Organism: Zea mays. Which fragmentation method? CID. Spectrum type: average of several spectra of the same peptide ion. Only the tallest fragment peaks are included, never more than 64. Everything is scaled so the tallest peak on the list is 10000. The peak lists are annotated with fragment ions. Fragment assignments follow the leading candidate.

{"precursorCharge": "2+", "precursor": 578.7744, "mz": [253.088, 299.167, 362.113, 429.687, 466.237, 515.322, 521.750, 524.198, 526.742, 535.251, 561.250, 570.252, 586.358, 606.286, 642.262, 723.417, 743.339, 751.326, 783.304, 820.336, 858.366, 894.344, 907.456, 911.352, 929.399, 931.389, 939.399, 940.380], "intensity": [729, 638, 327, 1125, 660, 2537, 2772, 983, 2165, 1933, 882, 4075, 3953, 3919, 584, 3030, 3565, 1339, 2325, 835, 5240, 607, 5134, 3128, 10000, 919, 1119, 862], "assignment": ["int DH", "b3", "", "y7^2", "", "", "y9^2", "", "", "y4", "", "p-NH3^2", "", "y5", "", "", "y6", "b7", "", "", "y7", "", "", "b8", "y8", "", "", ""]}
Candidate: NLADHAEC[+57.0215]VK
Probability: 99%
Chemical formula: C47H77N15O17S
Calculated mass: 1155.5343 Da
Bond coverage: 8 of 9